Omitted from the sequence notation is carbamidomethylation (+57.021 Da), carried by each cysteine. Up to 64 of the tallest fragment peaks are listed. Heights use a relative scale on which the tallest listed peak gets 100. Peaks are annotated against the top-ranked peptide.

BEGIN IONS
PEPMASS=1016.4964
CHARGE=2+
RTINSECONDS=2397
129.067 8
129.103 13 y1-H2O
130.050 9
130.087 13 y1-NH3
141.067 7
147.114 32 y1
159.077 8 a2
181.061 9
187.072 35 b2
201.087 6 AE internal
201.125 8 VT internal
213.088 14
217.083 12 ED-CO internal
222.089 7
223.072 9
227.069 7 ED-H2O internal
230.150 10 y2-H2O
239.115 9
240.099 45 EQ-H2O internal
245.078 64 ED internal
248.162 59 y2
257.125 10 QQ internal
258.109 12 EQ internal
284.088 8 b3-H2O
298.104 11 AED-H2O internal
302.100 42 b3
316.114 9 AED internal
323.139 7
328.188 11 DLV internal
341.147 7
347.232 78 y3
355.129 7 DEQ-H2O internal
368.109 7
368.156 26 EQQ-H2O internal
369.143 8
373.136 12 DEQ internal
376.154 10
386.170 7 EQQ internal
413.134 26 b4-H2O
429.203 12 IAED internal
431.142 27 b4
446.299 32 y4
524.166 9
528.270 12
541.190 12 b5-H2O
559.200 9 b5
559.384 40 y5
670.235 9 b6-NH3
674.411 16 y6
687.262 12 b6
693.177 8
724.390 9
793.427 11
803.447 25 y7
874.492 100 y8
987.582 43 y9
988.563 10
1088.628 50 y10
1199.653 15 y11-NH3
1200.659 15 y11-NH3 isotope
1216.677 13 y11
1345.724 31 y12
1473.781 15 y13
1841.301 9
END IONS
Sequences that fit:
1. GEDEQQEQTIAEDLVVTK | almost certain, 99%
Chemical formula: C84H138N22O36; Theoretical neutral mass: 2030.9644 Da; Error: +6.8 ppm; Organism: Homo sapiens; Observed mass: 2030.978 Da

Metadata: organism=Homo sapiens. Ion dissociation was performed by HCD.